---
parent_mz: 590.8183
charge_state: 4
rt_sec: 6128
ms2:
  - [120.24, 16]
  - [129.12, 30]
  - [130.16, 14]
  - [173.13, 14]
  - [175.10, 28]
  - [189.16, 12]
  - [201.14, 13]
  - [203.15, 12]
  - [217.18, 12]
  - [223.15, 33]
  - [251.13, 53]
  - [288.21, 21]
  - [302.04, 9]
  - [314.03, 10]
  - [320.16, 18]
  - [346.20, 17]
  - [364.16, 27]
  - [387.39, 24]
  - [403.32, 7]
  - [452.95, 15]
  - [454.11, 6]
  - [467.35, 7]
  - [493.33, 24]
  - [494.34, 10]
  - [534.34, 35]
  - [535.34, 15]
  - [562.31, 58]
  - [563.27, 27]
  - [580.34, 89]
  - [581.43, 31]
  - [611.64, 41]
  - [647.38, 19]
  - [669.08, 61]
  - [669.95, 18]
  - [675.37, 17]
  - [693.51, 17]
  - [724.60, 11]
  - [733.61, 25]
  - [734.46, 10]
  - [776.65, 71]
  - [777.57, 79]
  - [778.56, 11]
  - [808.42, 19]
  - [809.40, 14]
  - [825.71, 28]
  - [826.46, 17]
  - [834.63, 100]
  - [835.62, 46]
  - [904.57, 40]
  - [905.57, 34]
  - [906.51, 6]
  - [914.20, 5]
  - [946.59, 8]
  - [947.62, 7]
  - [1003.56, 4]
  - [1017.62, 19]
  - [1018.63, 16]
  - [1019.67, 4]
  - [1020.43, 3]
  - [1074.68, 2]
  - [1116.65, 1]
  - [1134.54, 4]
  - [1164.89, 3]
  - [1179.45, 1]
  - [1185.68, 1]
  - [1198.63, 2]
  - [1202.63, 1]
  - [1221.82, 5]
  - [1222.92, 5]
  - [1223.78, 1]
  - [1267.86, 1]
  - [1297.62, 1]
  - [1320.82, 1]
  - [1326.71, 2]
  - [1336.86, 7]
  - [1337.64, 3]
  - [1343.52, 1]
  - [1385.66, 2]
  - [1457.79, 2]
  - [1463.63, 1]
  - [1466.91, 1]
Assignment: HILESLDSEDGFIKELFVLR (confidence 99%)
Formula: C108H170N26O33
Share of listed intensity explained: 66%
Protein: Serine/threonine-protein kinase ATR (ATR, Q13535)
Position in protein: 830-849
Species: Homo sapiens
Measured neutral mass: 2359.244 Da
Annotated peaks:
834.63: y14++
580.34: b5
776.65: y6 or y13++
669.08: y11++
562.31: b5-H2O
251.13: b2
611.64: y10++
904.57: y7
534.34: y4
223.15: a2
581.43: b5 iso1
175.10: y1
364.16: b3
563.27: b5-H2O iso1
733.61: y12++
493.33: b4
387.39: y3
288.21: y2
808.42: b7
647.38: y5
1017.62: y8
693.51: b6
346.20: b3-H2O
675.37: b6-H2O
120.24: imm F
535.34: y4 iso1
452.95: y7++
724.60: y12-H2O++
494.34: b4 iso1
1336.86: y11
1221.82: y10
914.20: b16++
1164.89: y9
1343.52: b12

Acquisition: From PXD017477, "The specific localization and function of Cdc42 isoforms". The sample material stems from Homo sapiens. Experimental condition: strain: HEK; material: cell lysate; extract: GFP-Trap immunoprecipitation, on-bead trypsin/LysC digest; time: 2 days after transfection. Proteins were digested with trypsin. Fragmentation by HCD; spectra measured on Orbitrap Fusion. Expect fragment mass errors of up to 0.5 m/z.